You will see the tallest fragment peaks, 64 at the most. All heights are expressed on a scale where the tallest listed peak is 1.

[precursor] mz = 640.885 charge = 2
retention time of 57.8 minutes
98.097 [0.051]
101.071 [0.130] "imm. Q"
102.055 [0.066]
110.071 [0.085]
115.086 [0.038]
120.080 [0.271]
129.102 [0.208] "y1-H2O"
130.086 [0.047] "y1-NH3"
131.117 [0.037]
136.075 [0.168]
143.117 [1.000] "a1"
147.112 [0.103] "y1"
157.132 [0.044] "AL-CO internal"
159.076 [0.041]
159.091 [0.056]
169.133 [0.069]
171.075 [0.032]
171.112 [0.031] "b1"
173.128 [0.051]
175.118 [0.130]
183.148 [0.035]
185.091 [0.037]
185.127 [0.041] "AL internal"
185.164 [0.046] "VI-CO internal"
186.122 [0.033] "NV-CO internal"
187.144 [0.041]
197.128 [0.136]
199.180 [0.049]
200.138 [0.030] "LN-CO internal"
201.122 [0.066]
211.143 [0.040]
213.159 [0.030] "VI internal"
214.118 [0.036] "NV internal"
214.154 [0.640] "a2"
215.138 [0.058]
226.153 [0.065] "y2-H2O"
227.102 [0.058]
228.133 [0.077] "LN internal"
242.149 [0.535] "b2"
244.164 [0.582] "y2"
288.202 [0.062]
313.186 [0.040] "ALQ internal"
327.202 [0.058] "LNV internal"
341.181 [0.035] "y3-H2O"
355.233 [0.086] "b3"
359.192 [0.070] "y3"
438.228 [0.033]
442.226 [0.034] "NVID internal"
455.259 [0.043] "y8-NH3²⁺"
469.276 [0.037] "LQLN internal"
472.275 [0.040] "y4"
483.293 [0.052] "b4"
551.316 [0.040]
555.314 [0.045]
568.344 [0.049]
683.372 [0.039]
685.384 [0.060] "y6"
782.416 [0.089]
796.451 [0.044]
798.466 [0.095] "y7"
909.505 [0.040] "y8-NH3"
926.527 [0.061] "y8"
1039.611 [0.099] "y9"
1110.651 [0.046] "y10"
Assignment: (cam)-LALQLNVIDPK
Assignment confidence: 90%
Other candidates: none found
Elemental formula: C58H101N15O17
Theoretical neutral mass: 1279.7500 Da
Explained intensity: 69%
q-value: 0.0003
Protein: Mg-protoporphyrin IX chelatase (chlI, A0A6B9XTZ5)
Location: 27-37
Order not shown by the fragments: N6-V7

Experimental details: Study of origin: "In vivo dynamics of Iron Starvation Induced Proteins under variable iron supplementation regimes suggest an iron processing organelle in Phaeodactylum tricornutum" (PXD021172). This one is from Phaeodactylum tricornutum. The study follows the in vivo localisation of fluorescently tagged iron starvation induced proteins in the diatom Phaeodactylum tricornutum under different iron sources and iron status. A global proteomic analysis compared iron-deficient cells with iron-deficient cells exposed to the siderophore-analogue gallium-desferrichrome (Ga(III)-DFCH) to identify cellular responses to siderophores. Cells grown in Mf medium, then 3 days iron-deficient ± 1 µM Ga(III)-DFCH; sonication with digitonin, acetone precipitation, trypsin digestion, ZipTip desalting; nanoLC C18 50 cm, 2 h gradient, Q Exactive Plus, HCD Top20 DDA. The sample: material: cells. Digestion protease: trypsin. Note that the instrument was Q Exactive Plus.